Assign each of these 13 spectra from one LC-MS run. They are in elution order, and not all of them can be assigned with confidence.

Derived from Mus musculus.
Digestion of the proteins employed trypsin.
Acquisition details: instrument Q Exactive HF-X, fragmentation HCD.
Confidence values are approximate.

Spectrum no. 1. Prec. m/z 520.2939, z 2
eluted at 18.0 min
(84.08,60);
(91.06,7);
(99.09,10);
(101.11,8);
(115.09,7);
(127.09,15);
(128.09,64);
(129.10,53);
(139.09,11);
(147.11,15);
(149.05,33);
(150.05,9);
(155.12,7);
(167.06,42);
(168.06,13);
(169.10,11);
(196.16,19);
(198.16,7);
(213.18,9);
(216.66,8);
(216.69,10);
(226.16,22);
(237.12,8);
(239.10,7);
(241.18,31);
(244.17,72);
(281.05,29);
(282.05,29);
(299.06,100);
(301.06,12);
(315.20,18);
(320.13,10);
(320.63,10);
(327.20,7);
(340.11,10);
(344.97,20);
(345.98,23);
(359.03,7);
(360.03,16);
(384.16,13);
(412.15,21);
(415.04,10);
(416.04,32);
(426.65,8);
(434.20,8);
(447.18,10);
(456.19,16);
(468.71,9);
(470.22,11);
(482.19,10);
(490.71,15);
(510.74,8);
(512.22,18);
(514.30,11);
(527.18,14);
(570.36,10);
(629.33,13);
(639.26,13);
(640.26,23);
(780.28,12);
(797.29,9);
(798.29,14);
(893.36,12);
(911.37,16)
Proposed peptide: (pyro)-QEKTPKTPK
Match probability: 0.90
Alternative assignments: n/a
Precursor mass error: +2.2 ppm
Bond coverage: 3 of 8
Protein: Nucleophosmin (Npm1, Q61937)
Marked peaks: 84.08: immonium K-NH3, 101.11: immonium K, 129.10: y1-H2O, 147.11: y1, 226.16: y2-H2O, 244.17: y2, 327.20: y3-H2O, 470.22: b4, 570.36: y5

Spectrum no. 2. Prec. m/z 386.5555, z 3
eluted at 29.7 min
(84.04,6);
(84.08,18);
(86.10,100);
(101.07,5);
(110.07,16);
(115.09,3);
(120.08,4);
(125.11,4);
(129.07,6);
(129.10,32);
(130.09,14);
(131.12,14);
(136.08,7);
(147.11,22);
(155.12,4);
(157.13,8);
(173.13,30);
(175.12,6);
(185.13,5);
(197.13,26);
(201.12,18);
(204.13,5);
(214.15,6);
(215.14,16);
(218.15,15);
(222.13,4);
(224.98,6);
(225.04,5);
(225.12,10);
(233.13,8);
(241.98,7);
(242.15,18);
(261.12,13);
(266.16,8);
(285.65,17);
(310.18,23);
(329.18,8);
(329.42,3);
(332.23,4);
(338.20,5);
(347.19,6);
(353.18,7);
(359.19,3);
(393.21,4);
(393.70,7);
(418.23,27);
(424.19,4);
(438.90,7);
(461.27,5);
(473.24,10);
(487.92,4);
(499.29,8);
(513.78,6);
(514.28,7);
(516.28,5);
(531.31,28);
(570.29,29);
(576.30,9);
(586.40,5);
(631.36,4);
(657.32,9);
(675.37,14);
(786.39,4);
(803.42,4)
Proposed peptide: LQIQVDEKGK
Match probability: 0.99
Alternative assignments: n/a
Precursor mass error: -0.4 ppm
Bond coverage: 8 of 9
Protein: Iron-sulfur cluster assembly enzyme ISCU (Iscu, Q9D7P6)
Marked peaks: 84.04: immonium E-H2O, 84.08: immonium K-NH3, 86.10: immonium L/I, 101.07: immonium Q, 129.10: y1-H2O, 130.09: y1-NH3, 147.11: y1, 204.13: y2, 214.15: a2, 222.13: y4-H2O++, 225.12: b2-NH3, 242.15: b2, 329.18: y6-H2O++, 332.23: y3, 338.20: b3-NH3, 393.21: y7-H2O++, 393.70: y7-NH3++, 461.27: y4, 513.78: y9-H2O++, 514.28: y9-NH3++, 576.30: y5, 675.37: y6, 786.39: y7-NH3, 803.42: y7

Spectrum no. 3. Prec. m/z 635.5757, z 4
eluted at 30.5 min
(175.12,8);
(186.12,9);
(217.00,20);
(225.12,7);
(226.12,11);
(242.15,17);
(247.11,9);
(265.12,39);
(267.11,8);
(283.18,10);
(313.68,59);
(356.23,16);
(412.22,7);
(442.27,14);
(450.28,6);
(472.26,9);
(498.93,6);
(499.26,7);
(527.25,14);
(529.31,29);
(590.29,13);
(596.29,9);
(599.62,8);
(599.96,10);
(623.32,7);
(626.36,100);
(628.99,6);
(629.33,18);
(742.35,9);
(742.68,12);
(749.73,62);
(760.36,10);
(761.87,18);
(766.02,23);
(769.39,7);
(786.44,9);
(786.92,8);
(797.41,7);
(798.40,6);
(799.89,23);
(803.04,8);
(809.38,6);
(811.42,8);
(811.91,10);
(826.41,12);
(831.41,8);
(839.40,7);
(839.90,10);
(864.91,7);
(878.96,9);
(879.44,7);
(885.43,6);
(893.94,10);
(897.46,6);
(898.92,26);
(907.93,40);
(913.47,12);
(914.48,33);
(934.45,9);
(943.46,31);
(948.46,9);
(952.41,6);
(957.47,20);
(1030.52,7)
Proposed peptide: EYPQYRDNKPRTEHVPSGPLR
Match probability: 0.90
Alternative assignments: n/a
Precursor mass error: +0.4 ppm
Bond coverage: 8 of 20
Protein: Protein PRRC2C (Prrc2c, Q3TLH4)
Marked peaks: 175.12: y1, 226.12: int(PQ), 265.12: a2, 313.68: y6++, 442.27: y4, 529.31: y5, 626.36: y6, 749.73: y19+++, 839.40: b13++, 839.90: b13++ iso1, 898.92: b14-H2O++, 907.93: b14++, 948.46: b15-H2O++, 952.41: b7, 957.47: b15++

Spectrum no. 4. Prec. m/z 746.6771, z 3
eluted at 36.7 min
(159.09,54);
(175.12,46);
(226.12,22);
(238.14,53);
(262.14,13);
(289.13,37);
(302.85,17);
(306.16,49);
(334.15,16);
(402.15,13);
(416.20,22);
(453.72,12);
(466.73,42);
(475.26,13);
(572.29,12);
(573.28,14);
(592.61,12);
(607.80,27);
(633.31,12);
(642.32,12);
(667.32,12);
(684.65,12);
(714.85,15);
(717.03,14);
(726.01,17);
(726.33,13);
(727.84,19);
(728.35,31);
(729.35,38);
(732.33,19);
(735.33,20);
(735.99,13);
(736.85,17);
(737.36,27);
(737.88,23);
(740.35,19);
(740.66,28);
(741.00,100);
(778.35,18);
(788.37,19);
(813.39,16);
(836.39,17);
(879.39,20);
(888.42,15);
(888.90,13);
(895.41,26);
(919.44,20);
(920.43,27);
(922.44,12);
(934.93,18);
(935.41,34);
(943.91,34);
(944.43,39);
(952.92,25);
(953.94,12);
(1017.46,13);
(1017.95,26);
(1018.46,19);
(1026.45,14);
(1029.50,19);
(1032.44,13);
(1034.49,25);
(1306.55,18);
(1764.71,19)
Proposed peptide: WFESTDGRTPETPSGDGSRR
Match probability: 0.90
Alternative assignments: n/a
Precursor mass error: -0.1 ppm
Bond coverage: 8 of 19
Protein: TRIO and F-actin-binding protein (Triobp, Q99KW3)
Marked peaks: 159.09: immonium W, 175.12: y1, 238.14: y4++, 306.16: a2, 334.15: b2, 416.20: y8++, 466.73: y9++, 475.26: y4, 572.29: y5-H2O, 573.28: y5-NH3, 592.61: y17+++, 684.65: y19+++, 727.84: y14-H2O++, 728.35: y14-NH3++, 736.85: y14++, 740.66: p-H2O+++, 741.00: p-NH3+++, 813.39: y8-H2O, 836.39: y16-NH3++, 879.39: y17-H2O++, 888.42: y17++, 943.91: y18-H2O++, 944.43: y18-NH3++, 952.92: y18++, 1017.46: y19-H2O++, 1017.95: y19-NH3++, 1026.45: y19++, 1032.44: b19++, 1306.55: b11

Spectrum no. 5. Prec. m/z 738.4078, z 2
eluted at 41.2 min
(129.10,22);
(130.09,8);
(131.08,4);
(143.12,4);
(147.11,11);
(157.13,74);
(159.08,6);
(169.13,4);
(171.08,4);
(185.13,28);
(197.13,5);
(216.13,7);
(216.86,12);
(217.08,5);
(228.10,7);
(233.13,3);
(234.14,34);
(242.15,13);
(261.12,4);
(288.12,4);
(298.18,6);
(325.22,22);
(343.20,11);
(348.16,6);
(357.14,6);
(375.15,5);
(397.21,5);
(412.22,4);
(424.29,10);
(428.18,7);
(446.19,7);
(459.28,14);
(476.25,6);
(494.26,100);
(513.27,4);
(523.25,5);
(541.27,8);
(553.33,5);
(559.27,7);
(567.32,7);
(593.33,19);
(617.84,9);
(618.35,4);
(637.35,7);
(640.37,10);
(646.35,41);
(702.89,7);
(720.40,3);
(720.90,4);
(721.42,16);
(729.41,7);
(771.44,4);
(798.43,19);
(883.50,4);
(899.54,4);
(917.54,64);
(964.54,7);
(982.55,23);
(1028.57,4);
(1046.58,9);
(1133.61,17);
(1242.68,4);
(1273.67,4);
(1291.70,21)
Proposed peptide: AIGTSEPVKVPYSK
Match probability: 0.99
Alternative assignments: n/a
Precursor mass error: -1.4 ppm
Bond coverage: 12 of 13
Marked peaks: 129.10: y1-H2O, 130.09: y1-NH3, 131.08: int(GT-CO), 147.11: y1, 157.13: a2, 159.08: int(GT), 169.13: int(PV-CO), 185.13: b2, 197.13: int(PV), 216.13: y2-H2O, 217.08: int(SE), 233.13: int(PY-CO), 234.14: y2, 242.15: b3, 261.12: int(PY), 325.22: int(PVK), 343.20: b4, 348.16: int(PYS), 375.15: int(GTSE), 397.21: y3, 412.22: b5-H2O, 424.29: int(PVKV), 459.28: y8++, 476.25: y4-H2O, 494.26: y4, 541.27: b6-H2O, 559.27: b6, 567.32: y10++, 593.33: y5, 617.84: y11++, 637.35: y12-H2O++, 646.35: y12++, 702.89: y13++, 721.42: y6, 729.41: p-H2O++, 883.50: b9, 899.54: y8-H2O, 917.54: y8, 964.54: b10-H2O, 982.55: b10, 1028.57: y9-H2O, 1046.58: y9, 1133.61: y10, 1242.68: b12, 1273.67: y12-H2O, 1291.70: y12

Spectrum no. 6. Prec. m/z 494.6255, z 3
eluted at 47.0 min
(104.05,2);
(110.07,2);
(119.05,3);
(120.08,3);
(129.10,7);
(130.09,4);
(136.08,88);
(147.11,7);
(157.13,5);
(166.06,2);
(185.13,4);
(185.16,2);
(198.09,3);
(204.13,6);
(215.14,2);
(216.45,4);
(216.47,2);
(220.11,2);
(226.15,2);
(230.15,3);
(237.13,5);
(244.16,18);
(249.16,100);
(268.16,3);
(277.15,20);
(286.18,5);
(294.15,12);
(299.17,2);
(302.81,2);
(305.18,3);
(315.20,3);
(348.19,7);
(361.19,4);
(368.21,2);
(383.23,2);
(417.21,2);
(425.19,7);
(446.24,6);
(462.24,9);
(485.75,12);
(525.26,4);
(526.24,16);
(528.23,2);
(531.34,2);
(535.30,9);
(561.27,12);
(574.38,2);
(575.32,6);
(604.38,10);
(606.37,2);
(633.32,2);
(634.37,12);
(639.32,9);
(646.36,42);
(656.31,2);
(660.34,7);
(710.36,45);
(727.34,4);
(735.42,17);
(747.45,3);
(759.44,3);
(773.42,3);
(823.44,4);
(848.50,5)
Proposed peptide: VHIGQVIMSIRTK
Match probability: 0.90
Alternative assignments: n/a
Precursor mass error: -0.1 ppm
Bond coverage: 6 of 12
Marked peaks: 104.05: immonium M, 110.07: immonium H, 129.10: y1-H2O, 130.09: y1-NH3, 147.11: y1, 230.15: y2-H2O, 237.13: b2, 368.21: y6++, 535.30: b5, 604.38: y5, 606.37: a6, 634.37: b6, 735.42: y6, 747.45: b7, 848.50: y7
Further peaks fit a co-eluting peptide: YIAITMM(ox)K [z=2] - 277.15: b2, 294.15: y2, 348.19: b3, 425.19: y3, 526.24: y4, 639.32: y5, 710.36: y6, 823.44: y7

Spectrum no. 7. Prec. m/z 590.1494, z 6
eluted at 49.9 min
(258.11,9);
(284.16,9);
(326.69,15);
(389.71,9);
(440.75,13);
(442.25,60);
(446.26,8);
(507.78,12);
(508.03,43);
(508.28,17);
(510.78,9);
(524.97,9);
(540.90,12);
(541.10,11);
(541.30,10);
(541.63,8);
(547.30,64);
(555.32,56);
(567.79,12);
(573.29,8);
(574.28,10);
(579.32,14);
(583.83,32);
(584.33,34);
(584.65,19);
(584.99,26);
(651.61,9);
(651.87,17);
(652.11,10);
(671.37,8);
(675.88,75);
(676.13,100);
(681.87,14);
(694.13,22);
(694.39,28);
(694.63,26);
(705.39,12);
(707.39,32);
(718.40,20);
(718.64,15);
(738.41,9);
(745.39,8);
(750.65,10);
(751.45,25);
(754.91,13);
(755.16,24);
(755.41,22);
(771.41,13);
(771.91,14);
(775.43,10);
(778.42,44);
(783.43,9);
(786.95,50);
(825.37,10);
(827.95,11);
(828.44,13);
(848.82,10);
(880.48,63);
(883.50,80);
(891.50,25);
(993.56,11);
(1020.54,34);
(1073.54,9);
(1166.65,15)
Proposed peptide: MSSTIFSTGGKDPLSANHSLKPLPSVPEEKKPR
Match probability: 0.60
Alternative assignments: something unlisted (prob. 0.40)
Marked peaks: 442.25: y7++, 583.83: y10++, 584.33: y10++ iso1, 705.39: y19+++, 775.43: y21+++, 883.50: y7, 1166.65: y10

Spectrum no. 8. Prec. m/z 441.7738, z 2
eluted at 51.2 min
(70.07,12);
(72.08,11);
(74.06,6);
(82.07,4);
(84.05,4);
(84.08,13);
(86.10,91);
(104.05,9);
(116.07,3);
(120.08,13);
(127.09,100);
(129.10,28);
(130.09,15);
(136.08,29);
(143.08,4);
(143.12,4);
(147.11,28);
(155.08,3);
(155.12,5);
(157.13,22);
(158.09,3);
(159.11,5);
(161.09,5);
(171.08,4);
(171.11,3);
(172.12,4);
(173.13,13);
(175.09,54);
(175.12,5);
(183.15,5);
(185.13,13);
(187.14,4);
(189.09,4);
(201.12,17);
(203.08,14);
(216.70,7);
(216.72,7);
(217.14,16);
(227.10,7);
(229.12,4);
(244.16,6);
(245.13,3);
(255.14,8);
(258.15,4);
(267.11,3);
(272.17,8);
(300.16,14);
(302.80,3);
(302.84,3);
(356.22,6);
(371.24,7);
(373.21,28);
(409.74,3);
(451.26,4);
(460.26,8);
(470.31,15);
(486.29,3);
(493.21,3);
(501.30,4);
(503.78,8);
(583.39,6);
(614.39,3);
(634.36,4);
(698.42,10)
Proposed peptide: LADIVVPR
Match probability: 0.99
Alternative assignments: n/a
Precursor mass error: -0.5 ppm
Bond coverage: 6 of 7
Protein: Uridine-cytidine kinase-like 1 (Uckl1, Q91YL3)
Marked peaks: 70.07: immonium P, 72.08: immonium V, 86.10: immonium L/I, 157.13: a2, 158.09: y1-NH3, 175.12: y1, 185.13: b2, 255.14: y2-NH3, 272.17: y2, 300.16: b3, 371.24: y3, 470.31: y4, 583.39: y5, 698.42: y6

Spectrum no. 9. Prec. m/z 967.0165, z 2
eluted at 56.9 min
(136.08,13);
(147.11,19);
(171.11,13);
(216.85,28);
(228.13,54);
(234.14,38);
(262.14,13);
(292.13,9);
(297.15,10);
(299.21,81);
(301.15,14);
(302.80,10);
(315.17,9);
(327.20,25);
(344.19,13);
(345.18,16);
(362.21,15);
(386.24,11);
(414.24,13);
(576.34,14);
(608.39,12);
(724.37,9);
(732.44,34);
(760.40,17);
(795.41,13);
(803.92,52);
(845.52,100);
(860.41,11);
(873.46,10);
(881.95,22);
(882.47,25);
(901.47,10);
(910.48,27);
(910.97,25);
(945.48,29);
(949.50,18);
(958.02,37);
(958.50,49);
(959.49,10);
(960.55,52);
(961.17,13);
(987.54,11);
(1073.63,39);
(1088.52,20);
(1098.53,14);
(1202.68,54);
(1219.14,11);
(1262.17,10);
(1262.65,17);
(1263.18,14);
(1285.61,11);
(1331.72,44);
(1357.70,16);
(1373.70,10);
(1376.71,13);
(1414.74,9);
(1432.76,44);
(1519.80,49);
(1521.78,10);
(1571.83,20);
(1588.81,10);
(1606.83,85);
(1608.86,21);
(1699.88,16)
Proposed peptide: LGGVSSTEELDIRTLQSK
Match probability: 0.99
Alternative assignments: n/a
Precursor mass error: +1.1 ppm
Bond coverage: 16 of 17
Protein: E3 ubiquitin-protein ligase BRE1A (Rnf20, Q5DTM8)
Marked peaks: 147.11: y1, 171.11: b2, 228.13: b3, 234.14: y2, 299.21: a4, 301.15: int(GGVS), 327.20: b4, 344.19: y3-H2O, 345.18: y3-NH3, 362.21: y3, 386.24: a5, 414.24: b5, 576.34: y5, 732.44: y6, 760.40: y13++, 795.41: y14-NH3++, 803.92: y14++, 845.52: y7, 860.41: b9, 873.46: y16-NH3++, 881.95: y16++, 901.47: y17-H2O++, 910.48: y17++, 958.02: p-H2O++, 958.50: p-NH3++, 960.55: y8, 1073.63: y9, 1088.52: b11, 1202.68: y10, 1331.72: y11, 1357.70: b13, 1414.74: y12-H2O, 1432.76: y12, 1519.80: y13, 1571.83: b15, 1588.81: y14-H2O, 1606.83: y14, 1699.88: b16

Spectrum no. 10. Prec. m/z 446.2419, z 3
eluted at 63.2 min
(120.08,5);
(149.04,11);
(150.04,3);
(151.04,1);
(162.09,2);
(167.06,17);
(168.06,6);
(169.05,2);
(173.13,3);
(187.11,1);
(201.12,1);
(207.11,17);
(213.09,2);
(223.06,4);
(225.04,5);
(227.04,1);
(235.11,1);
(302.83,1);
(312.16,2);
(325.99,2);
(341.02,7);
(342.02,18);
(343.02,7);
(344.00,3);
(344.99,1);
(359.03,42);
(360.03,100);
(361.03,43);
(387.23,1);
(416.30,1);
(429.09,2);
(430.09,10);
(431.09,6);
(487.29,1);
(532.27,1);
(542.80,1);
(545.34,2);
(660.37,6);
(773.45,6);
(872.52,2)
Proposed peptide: SFETVLDEIRK
Match probability: 0.90
Alternative assignments: n/a
Precursor mass error: +0.3 ppm
Bond coverage: 7 of 10
Protein: Proline and serine-rich protein 1 (Proser1, Q5PRE5)
Marked peaks: 120.08: immonium F, 207.11: a2, 235.11: b2, 387.23: y6++, 416.30: y3, 487.29: y8++, 542.80: y9-H2O++, 545.34: y4, 660.37: y5, 773.45: y6, 872.52: y7

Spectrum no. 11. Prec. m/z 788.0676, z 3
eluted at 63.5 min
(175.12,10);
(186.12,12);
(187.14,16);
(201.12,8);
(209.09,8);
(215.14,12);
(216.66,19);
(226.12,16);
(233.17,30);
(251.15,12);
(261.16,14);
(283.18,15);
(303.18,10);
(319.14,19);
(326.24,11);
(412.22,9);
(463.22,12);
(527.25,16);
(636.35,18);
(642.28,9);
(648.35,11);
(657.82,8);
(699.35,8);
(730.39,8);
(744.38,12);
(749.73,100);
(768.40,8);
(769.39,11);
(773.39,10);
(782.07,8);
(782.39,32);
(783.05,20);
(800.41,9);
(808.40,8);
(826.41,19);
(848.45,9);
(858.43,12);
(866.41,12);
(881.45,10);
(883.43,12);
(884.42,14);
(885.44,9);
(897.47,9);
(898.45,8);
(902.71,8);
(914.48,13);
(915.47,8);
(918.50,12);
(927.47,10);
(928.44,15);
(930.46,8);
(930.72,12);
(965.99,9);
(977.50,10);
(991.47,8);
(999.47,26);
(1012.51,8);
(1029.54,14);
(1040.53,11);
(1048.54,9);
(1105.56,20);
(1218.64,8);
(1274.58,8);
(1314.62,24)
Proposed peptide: DNPERRYNVLGAETVLTQMR
Match probability: 0.90
Alternative assignments: n/a
Precursor mass error: -2.1 ppm
Bond coverage: 9 of 19
Protein: Heterogeneous nuclear ribonucleoprotein U-like protein 2 (Hnrnpul2, Q00PI9)
Marked peaks: 175.12: y1, 648.35: y5, 657.82: b11++, 730.39: y6-NH3, 782.07: p-H2O+++, 782.39: p-NH3+++, 808.40: b14++, 848.45: y7, 914.48: b16++, 977.50: y8, 1048.54: y9, 1105.56: y10, 1218.64: y11

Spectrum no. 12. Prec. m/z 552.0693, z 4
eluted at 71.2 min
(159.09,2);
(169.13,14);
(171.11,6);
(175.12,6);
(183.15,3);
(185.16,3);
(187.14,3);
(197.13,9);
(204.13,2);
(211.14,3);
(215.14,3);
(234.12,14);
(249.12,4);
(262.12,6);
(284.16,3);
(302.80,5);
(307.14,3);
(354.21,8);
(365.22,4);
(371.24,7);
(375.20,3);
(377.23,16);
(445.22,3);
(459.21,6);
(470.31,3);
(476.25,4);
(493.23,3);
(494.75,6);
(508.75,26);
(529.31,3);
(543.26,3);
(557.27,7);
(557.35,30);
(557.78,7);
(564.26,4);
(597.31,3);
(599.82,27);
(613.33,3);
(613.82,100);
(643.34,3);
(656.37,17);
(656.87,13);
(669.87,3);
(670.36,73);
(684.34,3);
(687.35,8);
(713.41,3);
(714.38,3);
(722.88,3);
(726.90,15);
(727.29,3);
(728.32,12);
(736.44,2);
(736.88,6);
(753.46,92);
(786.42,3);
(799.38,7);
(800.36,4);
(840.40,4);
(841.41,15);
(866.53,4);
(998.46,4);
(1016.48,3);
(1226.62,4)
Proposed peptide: RAREESGMVPLIIPVSVPVR
Match probability: 0.90
Alternative assignments: n/a
Precursor mass error: +0.8 ppm
Bond coverage: 8 of 19
Protein: Mitotic deacetylase associated SANT domain protein (Mideas, E9Q2I4)
Marked peaks: 169.13: int(VP-CO), 175.12: y1, 183.15: int(PL-CO), 197.13: int(VP), 211.14: int(PL), 354.21: y3-NH3, 371.24: y3, 377.23: y7++, 459.21: b8++, 470.31: y4, 508.75: b9++, 613.82: b11++, 670.36: b12++, 726.90: b13++, 736.44: y7-NH3, 753.46: y7, 1226.62: b11

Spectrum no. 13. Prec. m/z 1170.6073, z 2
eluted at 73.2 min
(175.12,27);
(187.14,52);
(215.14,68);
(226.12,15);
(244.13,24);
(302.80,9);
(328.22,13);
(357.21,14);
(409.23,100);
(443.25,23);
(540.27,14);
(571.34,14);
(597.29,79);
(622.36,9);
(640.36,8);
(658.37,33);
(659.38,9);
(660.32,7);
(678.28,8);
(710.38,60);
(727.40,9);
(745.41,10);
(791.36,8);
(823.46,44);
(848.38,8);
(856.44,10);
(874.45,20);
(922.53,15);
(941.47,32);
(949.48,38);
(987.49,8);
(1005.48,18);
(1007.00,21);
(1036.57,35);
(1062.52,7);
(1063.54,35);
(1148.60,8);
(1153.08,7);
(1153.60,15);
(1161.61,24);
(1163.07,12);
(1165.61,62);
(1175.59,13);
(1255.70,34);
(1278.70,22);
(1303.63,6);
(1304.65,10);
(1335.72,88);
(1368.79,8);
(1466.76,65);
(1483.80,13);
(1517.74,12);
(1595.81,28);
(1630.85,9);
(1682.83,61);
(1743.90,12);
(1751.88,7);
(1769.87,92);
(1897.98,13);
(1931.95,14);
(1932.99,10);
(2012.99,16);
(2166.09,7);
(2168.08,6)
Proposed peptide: TIIDKSSEMGIENVILGMPHR
Match probability: 0.99
Alternative assignments: n/a
Precursor mass error: +1.0 ppm
Bond coverage: 18 of 20
Protein: 2-oxoglutarate dehydrogenase-like, mitochondrial (Ogdhl, E9Q7L0)
Marked peaks: 175.12: y1, 187.14: a2, 215.14: b2, 244.13: int(DK), 328.22: b3, 357.21: int(IDK), 409.23: y3, 443.25: b4, 540.27: y4, 571.34: b5, 597.29: y5, 640.36: b6-H2O, 658.37: b6, 710.38: y6, 727.40: b7-H2O, 745.41: b7, 823.46: y7, 856.44: b8-H2O, 874.45: b8, 922.53: y8, 949.48: y17++, 987.49: b9-H2O, 1005.48: b9, 1007.00: y18++, 1036.57: y9, 1062.52: b10, 1063.54: y19++, 1148.60: y10-NH3, 1161.61: p-H2O++, 1165.61: y10, 1175.59: b11, 1278.70: y11, 1304.65: b12, 1335.72: y12, 1466.76: y13, 1517.74: b14, 1595.81: y14, 1630.85: b15, 1682.83: y15, 1743.90: b16, 1769.87: y16, 1897.98: y17, 2012.99: y18, 2166.09: b20